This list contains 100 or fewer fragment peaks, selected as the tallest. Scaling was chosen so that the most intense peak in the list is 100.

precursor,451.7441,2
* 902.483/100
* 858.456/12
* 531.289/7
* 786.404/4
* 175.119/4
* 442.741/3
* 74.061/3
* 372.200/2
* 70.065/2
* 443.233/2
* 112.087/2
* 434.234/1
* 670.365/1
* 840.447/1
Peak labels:
ion	m/z
y1 +R	175.119
y4 +GTT	434.234
y5 +P	531.289
b3 +TNR	372.200
y6-NH3	670.365
a1	74.061
prec-H2O^2	442.741
prec-NH3^2	443.233
prec	902.483
P immonium	70.065
R-NH3 immonium	112.087
Possible identities:
1. TNRPGTTR (90%)
PTMs: none | Chemical formula: C35H63N15O13 | Theoretical neutral mass: 901.4730 Da | Error: +0.7 ppm | Explained intensity: 88% | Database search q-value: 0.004 | Protein's organism: Homo sapiens

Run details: Origin (species): Homo sapiens. Sample conditions: extract: MHC class I immunoprecipitated peptides. Enzyme: none (no digestion step). Tandem mass spectra were obtained on orbitrap.